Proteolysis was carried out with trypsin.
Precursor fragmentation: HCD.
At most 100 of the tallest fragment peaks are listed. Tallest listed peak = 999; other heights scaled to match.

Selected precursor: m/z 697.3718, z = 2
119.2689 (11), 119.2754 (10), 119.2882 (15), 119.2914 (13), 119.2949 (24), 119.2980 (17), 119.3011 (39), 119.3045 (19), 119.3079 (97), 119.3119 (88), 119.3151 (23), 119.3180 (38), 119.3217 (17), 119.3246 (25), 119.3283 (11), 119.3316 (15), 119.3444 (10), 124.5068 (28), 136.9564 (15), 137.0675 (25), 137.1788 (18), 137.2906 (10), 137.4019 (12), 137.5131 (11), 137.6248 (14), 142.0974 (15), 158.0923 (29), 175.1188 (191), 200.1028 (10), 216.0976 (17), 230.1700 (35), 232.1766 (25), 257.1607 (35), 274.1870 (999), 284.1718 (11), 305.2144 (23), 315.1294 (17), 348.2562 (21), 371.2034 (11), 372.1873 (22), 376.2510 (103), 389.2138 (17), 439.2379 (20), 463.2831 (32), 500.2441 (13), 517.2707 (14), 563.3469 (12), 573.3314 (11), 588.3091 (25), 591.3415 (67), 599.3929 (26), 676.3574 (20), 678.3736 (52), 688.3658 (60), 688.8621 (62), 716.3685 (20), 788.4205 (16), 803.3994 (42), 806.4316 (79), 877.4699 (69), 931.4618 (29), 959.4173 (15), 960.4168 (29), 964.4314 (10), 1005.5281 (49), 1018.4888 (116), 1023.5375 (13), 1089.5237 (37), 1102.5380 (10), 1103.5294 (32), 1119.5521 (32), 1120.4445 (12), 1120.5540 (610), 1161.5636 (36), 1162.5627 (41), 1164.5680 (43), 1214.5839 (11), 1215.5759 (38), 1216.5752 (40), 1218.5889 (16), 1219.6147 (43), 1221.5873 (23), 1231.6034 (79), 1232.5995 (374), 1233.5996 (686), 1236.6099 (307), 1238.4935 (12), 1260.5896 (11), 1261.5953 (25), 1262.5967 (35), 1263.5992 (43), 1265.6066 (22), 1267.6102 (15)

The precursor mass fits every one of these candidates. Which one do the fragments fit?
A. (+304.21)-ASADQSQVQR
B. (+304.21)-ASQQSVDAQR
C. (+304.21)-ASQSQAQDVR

(+304.21)-ASQSQAQDVR, labeled C.

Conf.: 99%
Fragment annotation:
175.1188 y1
274.1870 y2
389.2138 y3
517.2707 y4
588.3091 y5
716.3685 y6
803.3994 y7
931.4618 y8
1018.4888 y9
376.2510 b1
463.2831 b2
591.3415 b3
678.3736 b4
806.4316 b5
877.4699 b6
1005.5281 b7
1120.5540 b8
1219.6147 b9
158.0923 y1-NH3
257.1607 y2-NH3
371.2034 y3-H2O
372.1873 y3-NH3
500.2441 y4-NH3
573.3314 b3-H2O
788.4205 b5-H2O
1102.5380 b8-H2O
1103.5294 b8-NH3
348.2562 a1
563.3469 a3
688.3658 parent-H2O++
688.8621 parent-NH3++
200.1028 int QA
216.0976 int SQ
315.1294 int AQD
305.2144 intact tag